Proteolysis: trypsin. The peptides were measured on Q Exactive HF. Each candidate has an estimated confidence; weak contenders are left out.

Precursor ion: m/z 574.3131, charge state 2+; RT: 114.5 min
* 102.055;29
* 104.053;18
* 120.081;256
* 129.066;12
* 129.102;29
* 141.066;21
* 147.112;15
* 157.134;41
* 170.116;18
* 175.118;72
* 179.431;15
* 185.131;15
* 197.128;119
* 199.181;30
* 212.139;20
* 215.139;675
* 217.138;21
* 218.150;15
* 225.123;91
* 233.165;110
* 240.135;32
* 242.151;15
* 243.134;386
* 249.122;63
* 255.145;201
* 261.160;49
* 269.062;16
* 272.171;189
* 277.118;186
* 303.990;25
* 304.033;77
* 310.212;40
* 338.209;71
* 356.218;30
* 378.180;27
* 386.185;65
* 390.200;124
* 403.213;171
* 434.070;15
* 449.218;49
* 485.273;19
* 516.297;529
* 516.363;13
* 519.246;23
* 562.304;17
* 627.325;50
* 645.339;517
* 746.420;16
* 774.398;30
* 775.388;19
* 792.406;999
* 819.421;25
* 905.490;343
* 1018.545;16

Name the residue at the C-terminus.
That is arginine (R).

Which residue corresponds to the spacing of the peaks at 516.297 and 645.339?
The spacing comes out at 129.042. That corresponds to glutamate (E), residue mass 129.043.

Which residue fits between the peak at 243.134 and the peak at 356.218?
Observed difference: 113.084. Matching residue: leucine or isoleucine (L/I). Residue mass: 113.084.

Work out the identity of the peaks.
175.118 is y1 +R; 272.171 is y2 +P; 403.213 is y3 +M; 516.297 is y4 +I; 645.339 is y5 +E; 792.406 is y6 +F; 905.490 is y7 +I; 243.134 is b2 +EL; 356.218 is b3 +I; 255.145 is y2-17; 386.185 is y3-17; 627.325 is y5-18; 774.398 is y6-18; 775.388 is y6-17; 225.123 is b2-18; 338.209 is b3-18; 485.273 is b4-18; 102.055 is a1; 215.139 is a2; 233.165 is internal IF-28; 249.122 is internal FE-28; 261.160 is internal IF; 277.118 is internal FE; 390.200 is internal IFE; 104.053 is immonium M; 120.081 is immonium F

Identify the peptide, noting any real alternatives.
1) ELIFEIMPR (prob. 0.99)

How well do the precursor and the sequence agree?
We calculate m/z 574.3126, so the error is +0.8 ppm.